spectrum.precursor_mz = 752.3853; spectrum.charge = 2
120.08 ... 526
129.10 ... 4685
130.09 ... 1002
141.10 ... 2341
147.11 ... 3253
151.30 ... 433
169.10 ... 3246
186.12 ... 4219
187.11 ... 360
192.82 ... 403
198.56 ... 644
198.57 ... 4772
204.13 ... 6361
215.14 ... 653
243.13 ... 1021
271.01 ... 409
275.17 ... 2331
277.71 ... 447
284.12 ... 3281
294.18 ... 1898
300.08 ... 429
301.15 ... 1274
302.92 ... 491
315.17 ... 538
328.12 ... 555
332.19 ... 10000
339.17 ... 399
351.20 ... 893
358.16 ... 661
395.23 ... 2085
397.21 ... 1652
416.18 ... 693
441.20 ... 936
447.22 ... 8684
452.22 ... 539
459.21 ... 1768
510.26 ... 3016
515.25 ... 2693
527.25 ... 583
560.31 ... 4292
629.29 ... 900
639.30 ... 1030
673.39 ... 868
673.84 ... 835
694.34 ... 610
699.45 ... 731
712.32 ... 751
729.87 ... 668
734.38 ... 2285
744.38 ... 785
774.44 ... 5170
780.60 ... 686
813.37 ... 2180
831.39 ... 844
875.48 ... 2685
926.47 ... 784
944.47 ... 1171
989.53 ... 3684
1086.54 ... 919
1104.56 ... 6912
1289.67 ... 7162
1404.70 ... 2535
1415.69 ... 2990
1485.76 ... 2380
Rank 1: VDK[+57.0215]DNTTIIDGAGK
P(correct): 75%
Not ruled out: [+57.0215]-VDKDNTTIIDGAGK (confidence 10%)
These differ only in where the modification sits.
Measured neutral mass: 1502.756 Da
Annotation, taking the likeliest candidate: 147.11: y1; 204.13: y2; 275.17: y3; 332.19: y4; 447.22: y5; 560.31: y6; 673.39: y7; 774.44: y8; 875.48: y9; 989.53: y10; 1104.56: y11; 1289.67: y12; 1404.70: y13; 515.25: b4; 629.29: b5; 831.39: b7; 944.47: b8; 129.10: y1-H2O; 130.09: y1-NH3; 186.12: y2-H2O; 315.17: y4-NH3; 1086.54: y11-H2O; 694.34: y13-NH3++; 712.32: b6-H2O; 813.37: b7-H2O; 926.47: b8-H2O; 187.11: a2; 215.14: TI internal; 301.15: DK[+57.0215] internal; 416.18: DK[+57.0215]D internal

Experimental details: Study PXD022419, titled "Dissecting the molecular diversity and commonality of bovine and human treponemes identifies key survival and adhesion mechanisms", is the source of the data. Digestion of the proteins employed trypsin. The instrument used was Q Exactive.